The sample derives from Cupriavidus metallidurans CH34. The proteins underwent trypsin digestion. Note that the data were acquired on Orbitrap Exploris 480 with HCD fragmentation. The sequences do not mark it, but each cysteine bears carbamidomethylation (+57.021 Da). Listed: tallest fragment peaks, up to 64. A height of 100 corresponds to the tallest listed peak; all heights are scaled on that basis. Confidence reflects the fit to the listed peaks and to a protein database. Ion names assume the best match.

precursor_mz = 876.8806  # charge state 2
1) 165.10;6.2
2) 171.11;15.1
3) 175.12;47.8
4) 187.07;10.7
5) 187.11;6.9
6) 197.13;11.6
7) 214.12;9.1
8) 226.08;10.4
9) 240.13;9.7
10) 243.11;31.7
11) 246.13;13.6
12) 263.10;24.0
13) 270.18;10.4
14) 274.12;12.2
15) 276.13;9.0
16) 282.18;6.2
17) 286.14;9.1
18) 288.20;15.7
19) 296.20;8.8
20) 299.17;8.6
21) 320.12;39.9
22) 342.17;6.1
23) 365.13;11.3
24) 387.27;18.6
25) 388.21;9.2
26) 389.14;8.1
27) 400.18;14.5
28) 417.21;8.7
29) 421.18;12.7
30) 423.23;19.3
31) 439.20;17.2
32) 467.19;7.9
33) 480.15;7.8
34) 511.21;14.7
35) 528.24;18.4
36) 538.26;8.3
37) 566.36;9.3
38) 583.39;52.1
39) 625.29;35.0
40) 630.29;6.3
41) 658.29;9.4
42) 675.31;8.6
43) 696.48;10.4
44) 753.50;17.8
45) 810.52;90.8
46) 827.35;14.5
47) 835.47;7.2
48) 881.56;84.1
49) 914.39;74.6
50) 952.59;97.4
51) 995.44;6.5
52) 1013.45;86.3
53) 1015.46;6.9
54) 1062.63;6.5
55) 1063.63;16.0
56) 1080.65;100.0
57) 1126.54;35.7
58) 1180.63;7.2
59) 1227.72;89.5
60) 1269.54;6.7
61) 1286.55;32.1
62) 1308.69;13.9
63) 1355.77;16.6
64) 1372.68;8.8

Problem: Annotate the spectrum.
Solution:
| m/z | ion |
|---|---|
| 175.12 | y1 |
| 423.23 | y3 |
| 538.26 | y4 |
| 625.29 | y5 |
| 827.35 | y7 |
| 914.39 | y8 |
| 1126.54 | y10 |
| 1286.55 | y11 |
| 263.10 | b2 |
| 320.12 | b3 |
| 467.19 | b4 |
| 1269.54 | y11-NH3 |
| 995.44 | b9-H2O |
| 439.20 | a4 |
| 365.13 | internal GFC |
| 480.15 | internal DGFC |

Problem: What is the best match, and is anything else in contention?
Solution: FDGFCIVSSDSDFTR, 0.99

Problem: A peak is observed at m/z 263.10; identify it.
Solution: m/z 263.10 is identified as b2, representing the first 2 residues (FD), charge 1+.

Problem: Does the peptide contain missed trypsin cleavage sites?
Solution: The peptide contains none.

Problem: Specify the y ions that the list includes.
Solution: y1, y3, y4, y5, y7, y8, y10 and y11.

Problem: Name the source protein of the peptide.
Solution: HTH OST-type domain-containing protein (Rmet_3395, Q1LHV9), residues 96 to 110.